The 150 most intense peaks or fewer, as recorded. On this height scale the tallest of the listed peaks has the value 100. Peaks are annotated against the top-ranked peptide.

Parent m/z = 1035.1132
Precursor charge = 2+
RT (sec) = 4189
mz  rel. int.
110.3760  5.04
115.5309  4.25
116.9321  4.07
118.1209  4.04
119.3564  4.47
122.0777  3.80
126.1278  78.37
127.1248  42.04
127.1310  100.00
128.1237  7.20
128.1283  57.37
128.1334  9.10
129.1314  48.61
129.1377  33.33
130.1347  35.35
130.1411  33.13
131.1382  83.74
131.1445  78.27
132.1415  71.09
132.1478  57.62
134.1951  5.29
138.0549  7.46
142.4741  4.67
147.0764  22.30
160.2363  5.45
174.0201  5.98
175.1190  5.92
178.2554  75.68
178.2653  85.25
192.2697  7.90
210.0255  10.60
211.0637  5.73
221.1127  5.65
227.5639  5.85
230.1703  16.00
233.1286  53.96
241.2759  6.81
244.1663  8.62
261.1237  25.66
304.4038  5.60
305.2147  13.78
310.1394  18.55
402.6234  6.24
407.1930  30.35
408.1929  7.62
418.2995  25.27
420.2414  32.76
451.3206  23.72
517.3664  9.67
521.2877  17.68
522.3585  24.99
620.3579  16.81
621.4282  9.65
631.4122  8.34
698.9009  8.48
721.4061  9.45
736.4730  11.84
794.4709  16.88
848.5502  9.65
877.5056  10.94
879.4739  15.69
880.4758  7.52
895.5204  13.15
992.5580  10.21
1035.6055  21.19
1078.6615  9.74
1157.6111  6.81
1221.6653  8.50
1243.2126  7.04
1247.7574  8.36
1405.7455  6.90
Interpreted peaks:
451.3206  y1
522.3585  y2
621.4282  y3
848.5502  y5
1247.7574  y10
420.2414  b1
521.2877  b2
620.3579  b3
721.4061  b4
879.4739  b6
992.5580  b7
1221.6653  b10
305.2147  tag ion
126.1278  reporter ion
127.1248  reporter ion
127.1310  reporter ion
128.1237  reporter ion
128.1283  reporter ion
128.1334  reporter ion
129.1314  reporter ion
129.1377  reporter ion
130.1347  reporter ion
130.1411  reporter ion
131.1382  reporter ion
131.1445  reporter ion
132.1415  reporter ion
132.1478  reporter ion
880.4758  b6 isotope
Proposed peptide: (tmtpro)-DTVTTGLTGALNVAK(tmtpro)
Confidence: 50%
Close rivals: (tmtpro)-DTVTTGLTGAINVAK(tmtpro) [50%]
Measured neutral mass: 2068.212 Da

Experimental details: Sample species: Mus musculus. Sample conditions: material: heart. The protein sample was treated with trypsin for digestion. MS/MS on Orbitrap Fusion Lumos, fragmentation by HCD.